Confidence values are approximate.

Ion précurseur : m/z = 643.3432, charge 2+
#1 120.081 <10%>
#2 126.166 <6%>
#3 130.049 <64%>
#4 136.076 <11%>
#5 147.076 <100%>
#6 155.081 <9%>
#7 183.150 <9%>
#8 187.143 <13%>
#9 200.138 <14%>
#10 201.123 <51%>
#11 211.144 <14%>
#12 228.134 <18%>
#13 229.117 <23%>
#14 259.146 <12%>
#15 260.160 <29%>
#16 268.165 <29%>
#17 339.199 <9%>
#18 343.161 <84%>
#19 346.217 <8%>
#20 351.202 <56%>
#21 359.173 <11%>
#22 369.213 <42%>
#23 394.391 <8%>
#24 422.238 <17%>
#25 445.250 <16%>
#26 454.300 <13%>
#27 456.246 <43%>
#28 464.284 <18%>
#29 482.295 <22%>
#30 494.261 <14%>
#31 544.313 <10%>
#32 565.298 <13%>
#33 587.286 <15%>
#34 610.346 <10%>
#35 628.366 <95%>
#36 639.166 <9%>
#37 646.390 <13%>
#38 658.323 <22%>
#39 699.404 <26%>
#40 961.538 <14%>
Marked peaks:
147.076 y1
628.366 y6
343.161 b3
130.049 y1-17
201.123 a2
456.246 b4
369.213 internal PGLT
268.165 internal PGL
260.160 y2
699.404 y7
229.117 b2
658.323 b6
482.295 internal PGLTI
228.134 internal LN
587.286 b5
200.138 internal LN-28
359.173 internal NLM
155.081 internal PG
Best hit: DLNLMAPGLTIQ
Match probability: 0.99
Elemental formula: C56H96N14O18S
Matched intensity: 70%
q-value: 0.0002
Precursor neutral mass: 1284.672 Da
Peptide ends: one end was not made by the enzyme

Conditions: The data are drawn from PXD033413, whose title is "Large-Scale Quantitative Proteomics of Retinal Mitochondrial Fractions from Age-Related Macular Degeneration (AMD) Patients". The sample derives from Homo sapiens. Sample details: material: retinal pigment epithelium, organelle-enriched fraction; clinical group: early AMD (Minnesota Grading System stage 2). Proteolysis was carried out with trypsin. Data were collected on Orbitrap Fusion Lumos.